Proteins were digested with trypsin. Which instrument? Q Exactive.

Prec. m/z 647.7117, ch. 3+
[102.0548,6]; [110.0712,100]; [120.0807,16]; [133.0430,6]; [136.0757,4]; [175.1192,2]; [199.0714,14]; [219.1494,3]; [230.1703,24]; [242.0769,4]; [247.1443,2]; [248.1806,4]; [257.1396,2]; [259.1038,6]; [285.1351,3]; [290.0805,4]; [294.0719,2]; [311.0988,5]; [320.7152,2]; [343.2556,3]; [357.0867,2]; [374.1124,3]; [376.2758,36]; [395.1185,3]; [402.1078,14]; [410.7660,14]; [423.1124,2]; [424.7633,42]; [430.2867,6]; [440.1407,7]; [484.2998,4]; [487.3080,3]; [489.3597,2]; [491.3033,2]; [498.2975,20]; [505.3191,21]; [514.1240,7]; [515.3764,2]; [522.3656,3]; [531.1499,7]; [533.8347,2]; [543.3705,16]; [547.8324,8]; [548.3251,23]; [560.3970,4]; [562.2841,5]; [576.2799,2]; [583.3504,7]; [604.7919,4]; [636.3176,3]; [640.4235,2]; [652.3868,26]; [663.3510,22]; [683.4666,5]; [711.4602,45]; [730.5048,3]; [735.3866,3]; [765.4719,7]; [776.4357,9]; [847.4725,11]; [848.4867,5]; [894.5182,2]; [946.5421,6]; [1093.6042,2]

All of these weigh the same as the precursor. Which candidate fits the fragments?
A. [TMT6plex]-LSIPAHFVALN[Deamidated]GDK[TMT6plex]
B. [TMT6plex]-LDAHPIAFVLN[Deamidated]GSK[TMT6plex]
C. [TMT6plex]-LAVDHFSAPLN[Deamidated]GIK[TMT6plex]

A, peptide [TMT6plex]-LSIPAHFVALN[Deamidated]GDK[TMT6plex]. Match counts for b and y ions: 17 for A, 2 for B and 3 for C.

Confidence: 0.99
What each peak is: 376.2758 [y1 +K[TMT6plex]], 491.3033 [y2 +D], 548.3251 [y3 +G], 663.3510 [y4 +N[Deamidated]], 776.4357 [y5 +L], 847.4725 [y6 +A], 946.5421 [y7 +V], 1093.6042 [y8 +F], 343.2556 [b1 +[TMT6plex]-L], 430.2867 [b2 +S], 543.3705 [b3 +I], 640.4235 [b4 +P], 711.4602 [b5 +A], 424.7633 [b6²⁺ +H], 498.2975 [b7²⁺ +F], 547.8324 [b8²⁺ +V], 583.3504 [b9²⁺ +A], 515.3764 [a3], 683.4666 [a5], 219.1494 [internal FV-CO], 247.1443 [internal FV], 257.1396 [internal HF-CO], 285.1351 [internal HF], 110.0712 [H immonium], 120.0807 [F immonium], 230.1703 [whole tag]